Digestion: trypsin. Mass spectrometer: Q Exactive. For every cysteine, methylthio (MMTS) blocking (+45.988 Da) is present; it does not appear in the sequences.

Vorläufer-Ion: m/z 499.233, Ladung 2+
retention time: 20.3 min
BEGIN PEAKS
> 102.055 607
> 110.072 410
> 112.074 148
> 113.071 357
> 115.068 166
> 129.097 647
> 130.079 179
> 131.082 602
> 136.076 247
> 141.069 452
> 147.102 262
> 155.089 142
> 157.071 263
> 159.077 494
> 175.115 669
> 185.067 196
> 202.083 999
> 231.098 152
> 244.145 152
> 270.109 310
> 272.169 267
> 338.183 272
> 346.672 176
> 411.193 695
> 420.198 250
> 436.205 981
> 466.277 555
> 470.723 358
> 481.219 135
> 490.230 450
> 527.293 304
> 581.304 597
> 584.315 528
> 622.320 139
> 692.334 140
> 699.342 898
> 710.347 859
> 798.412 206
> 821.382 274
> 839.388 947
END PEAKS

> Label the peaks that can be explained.
| m/z | ion |
|---|---|
| 102.055 | immonium E |
| 131.082 | a(2)+ |
| 136.076 | immonium Y |
| 159.077 | b(2)+ |
| 231.098 | int. TE |
| 270.109 | b(3)-H2O+ |
| 338.183 | y(2)+ |
| 346.672 | y(5)-H2O++ |
| 411.193 | y(6)-H2O++ |
| 420.198 | y(6)++ |
| 466.277 | y(3)+ |
| 470.723 | y(7)++ |
| 490.230 | p-H2O++ |
| 581.304 | y(4)+ |
| 692.334 | y(5)-H2O+ |
| 710.347 | y(5)+ |
| 821.382 | y(6)-H2O+ |
| 839.388 | y(6)+ |

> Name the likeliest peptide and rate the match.
* GTEEDKYR (prob. 0.99)

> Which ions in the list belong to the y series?
y2, y3, y4, y5, y6 and y7.

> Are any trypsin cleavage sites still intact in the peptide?
n = 1; after K6.

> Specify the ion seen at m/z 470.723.
Assignment for m/z 470.723: y(7)++, i.e. the last 7 residues (TEEDKYR), charge 2+.